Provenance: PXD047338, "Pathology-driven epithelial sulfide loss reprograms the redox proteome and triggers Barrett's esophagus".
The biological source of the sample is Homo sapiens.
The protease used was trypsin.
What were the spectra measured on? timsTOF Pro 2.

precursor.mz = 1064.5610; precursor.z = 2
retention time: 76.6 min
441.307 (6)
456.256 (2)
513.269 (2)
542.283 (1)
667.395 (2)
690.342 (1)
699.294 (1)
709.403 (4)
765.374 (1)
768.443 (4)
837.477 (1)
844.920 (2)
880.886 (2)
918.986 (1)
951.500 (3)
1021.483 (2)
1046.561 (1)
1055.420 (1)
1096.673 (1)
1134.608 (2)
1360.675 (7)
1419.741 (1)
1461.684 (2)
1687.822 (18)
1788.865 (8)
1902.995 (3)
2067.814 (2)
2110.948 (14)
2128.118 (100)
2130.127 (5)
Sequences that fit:
* LIITPETPEPEAQPVGPPSR [90%]
Theoretical neutral mass: 2127.1212 Da
Precursor mass error: -6.5 ppm
Explained intensity: 78%
Bond coverage: 9 of 19
Neutral mass: 2127.107 Da
Residues the ladder does not order: P5-E6, P8-E9, P10-Q13, P14-V15, P17-R20
Peak annotations: 441.307 [b(4)], 456.256 [y(4)], 513.269 [y(5)], 667.395 [b(6)], 709.403 [y(7)], 768.443 [b(7)], 951.500 [y(18) 2+], 1134.608 [y(11)], 1360.675 [y(13)], 1419.741 [b(13)], 1687.822 [y(16)], 1788.865 [y(17)], 2128.118 [precursor]